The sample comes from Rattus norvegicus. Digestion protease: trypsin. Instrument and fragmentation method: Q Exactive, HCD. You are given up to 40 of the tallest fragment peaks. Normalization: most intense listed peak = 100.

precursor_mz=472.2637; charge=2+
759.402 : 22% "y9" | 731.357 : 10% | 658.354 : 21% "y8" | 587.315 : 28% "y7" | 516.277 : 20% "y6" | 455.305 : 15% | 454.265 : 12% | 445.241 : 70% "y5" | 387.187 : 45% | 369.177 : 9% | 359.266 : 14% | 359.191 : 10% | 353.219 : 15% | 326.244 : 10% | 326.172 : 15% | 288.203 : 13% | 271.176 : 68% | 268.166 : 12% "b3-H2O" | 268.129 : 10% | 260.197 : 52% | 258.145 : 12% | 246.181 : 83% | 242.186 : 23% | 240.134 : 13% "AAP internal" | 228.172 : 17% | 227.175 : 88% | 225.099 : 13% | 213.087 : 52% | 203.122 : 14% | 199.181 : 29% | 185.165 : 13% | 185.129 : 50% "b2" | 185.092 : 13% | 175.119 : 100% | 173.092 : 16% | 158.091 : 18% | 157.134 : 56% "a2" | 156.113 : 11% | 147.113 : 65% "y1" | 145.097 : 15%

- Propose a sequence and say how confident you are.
  ALTAAAPGSGK
Conf.: confident

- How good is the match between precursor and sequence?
  The m/z should be 472.2640 in theory, so the error is -0.6 ppm.

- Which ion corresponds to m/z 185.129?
  The m/z 185.129 peak is b2, meaning the first 2 residues (AL), charge 1+.

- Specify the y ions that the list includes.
  y1, y5, y6, y7, y8 and y9.